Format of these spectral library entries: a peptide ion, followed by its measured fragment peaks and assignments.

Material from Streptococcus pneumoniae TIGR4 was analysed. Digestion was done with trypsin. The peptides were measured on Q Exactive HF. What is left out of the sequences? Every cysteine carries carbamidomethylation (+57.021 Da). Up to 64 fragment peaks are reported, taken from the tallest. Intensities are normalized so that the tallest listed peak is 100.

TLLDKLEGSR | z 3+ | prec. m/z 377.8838
<peaks>
> 80.637 2
> 84.072 25
> 86.098 50 (imm L/I)
> 94.846 2
> 101.072 17
> 110.098 2
> 129.104 52
> 130.105 3
> 142.123 8
> 143.118 8
> 158.092 3 (y1-NH3)
> 169.133 3
> 175.119 7 (y1)
> 183.113 5
> 187.144 100 (a2)
> 199.180 6
> 201.125 4
> 207.128 6
> 209.092 5
> 215.138 11 (b2)
> 226.118 14
> 227.118 2
> 244.130 9 (internal-DK)
> 257.878 3
> 302.149 3 (y3-NH3)
> 319.172 26 (y3)
> 320.184 4
> 336.690 5 (y6-NH3²⁺)
> 339.202 5
> 345.201 14 (y6²⁺)
> 356.495 2
> 357.217 5
> 385.228 3
> 393.717 2
> 402.722 10
> 403.212 3
> 430.207 4 (y4-H2O)
> 448.215 37 (y4)
> 450.245 3
> 452.288 3
> 459.255 7 (y8²⁺)
> 470.301 5 (internal-LLDK)
> 544.286 3
> 561.287 60
> 562.306 16
> 563.302 3
> 571.271 2
> 620.617 2
> 658.383 5
> 689.387 16 (y6)
> 690.406 4
> 804.438 12
> 805.415 4
</peaks>
Confidence: 0.99

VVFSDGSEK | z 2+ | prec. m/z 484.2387
<peaks>
> 70.066 17
> 72.081 78 (imm V)
> 84.081 8 (imm K-NH3)
> 85.063 5
> 86.097 21
> 110.072 11
> 120.080 18 (imm F)
> 127.087 21
> 129.102 16 (y1-H2O)
> 136.074 6
> 143.118 54
> 147.112 9 (y1)
> 155.081 14
> 156.363 5
> 166.358 6
> 171.145 100
> 175.117 6
> 199.144 21 (b2)
> 226.119 6
> 258.150 6
> 262.145 7
> 310.110 5
> 420.208 22 (y4)
> 508.233 9
> 528.311 9
> 535.233 7 (y5)
> 572.237 7
> 579.287 7
> 622.263 12 (y6)
> 643.265 9
> 733.360 8
> 769.328 21 (y7)
> 770.347 6
</peaks>
Confidence: 0.99